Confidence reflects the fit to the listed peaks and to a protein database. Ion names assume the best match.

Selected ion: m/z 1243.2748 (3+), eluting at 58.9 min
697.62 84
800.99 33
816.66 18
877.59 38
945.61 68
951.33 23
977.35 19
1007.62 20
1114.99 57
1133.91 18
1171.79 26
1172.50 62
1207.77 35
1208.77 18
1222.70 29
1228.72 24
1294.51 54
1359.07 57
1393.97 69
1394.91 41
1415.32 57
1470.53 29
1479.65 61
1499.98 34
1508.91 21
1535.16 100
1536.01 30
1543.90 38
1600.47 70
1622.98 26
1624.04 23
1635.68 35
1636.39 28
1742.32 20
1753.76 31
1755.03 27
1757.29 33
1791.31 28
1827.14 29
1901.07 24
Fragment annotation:
y7 816.66
y8 945.61
y10 1207.77
y12 1393.97
y12²⁺ 697.62
y13 1508.91
y15 1755.03
y16²⁺ 951.33
y19²⁺ 1114.99
y22²⁺ 1294.51
y23²⁺ 1359.07
y24²⁺ 1415.32
y25²⁺ 1479.65
y26²⁺ 1543.90
y27²⁺ 1600.47
y28²⁺ 1635.68
y30²⁺ 1757.29
b13 1499.98
b14²⁺ 800.99
b16 1827.14
b31²⁺ 1791.31
y10+i 1208.77
y12+i 1394.91
Peptide: TINEAIQELKDEDTLLFMN(deam)DGEFDEETARLVK
Assignment confidence: 0.60

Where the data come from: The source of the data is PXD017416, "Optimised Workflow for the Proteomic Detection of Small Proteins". Sample organism: Bacillus subtilis subsp. subtilis str. 168. Sample details: strain: 168 trp+; material: cells (intracellular proteins); extract: Lys-C digest; method: LTQ Orbitrap Elite, CID. Acquired with CID fragmentation. Low-resolution MS/MS; allow 0.5 m/z on fragment masses.